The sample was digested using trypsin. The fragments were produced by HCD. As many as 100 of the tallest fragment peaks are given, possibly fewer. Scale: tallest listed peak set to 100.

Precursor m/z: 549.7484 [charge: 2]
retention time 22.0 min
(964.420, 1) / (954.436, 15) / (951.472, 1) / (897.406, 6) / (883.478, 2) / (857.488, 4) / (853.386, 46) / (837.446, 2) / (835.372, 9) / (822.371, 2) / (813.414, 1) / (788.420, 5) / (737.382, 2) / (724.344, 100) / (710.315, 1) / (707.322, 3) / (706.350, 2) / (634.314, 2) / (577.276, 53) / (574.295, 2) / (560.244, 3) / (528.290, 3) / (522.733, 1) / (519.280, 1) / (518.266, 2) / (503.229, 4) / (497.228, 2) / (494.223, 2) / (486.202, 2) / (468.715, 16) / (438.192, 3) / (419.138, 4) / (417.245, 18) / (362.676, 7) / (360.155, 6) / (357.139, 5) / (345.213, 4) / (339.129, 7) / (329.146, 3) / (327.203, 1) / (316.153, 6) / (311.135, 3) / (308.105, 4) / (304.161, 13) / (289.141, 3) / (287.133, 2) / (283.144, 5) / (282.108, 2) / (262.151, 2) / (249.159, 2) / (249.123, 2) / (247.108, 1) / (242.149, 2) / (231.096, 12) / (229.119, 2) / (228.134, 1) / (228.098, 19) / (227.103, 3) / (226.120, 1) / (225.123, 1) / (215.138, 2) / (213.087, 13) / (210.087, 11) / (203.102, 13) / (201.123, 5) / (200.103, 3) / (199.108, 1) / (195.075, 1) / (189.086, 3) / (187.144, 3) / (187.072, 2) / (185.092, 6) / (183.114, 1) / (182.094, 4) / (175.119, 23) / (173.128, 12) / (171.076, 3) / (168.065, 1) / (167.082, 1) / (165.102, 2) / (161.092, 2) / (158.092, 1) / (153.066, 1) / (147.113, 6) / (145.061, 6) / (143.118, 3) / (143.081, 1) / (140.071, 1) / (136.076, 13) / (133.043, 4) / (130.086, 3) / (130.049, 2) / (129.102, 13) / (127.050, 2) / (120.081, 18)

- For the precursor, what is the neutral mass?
  That works out to 1097.482 Da: (m/z − 1.00728) × 2.

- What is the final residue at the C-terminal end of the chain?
  The residue is arginine (R).

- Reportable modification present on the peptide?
  Yes, the peptide carries carbamidomethylation on C6.

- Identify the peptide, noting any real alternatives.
  GSTEFC[Carbamidomethyl]IER
Est. probability: 99%

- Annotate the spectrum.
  {"imm F": 120.081, "b2-H2O": 127.050, "imm C(cam)": 133.043, "b2": 145.061, "y1-NH3": 158.092, "internal-ST-CO": 161.092, "internal-ST-H2O": 171.076, "y1": 175.119, "internal-ST": 189.086, "internal-TE-CO": 203.102, "internal-TE-H2O": 213.087, "b3-H2O": 228.098, "internal-TE": 231.096, "y2-NH3": 287.133, "y4++": 289.141, "y2": 304.161, "internal-FC[Carbamidomethyl]": 308.105, "b4-H2O": 357.139, "y5++": 362.676, "y3": 417.245, "y7-H2O++": 468.715, "y4-NH3": 560.244, "y4": 577.276, "y5-NH3": 707.322, "y5": 724.344, "y6-H2O": 835.372, "y6": 853.386, "y7": 954.436}

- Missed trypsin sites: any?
  Zero.

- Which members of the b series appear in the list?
  b2.

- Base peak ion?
  The annotation at m/z 724.344 is y5, which stands for the last 5 residues (FCIER), charge 1+.

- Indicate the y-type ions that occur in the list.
  y1, y2, y3, y4, y5, y6 and y7.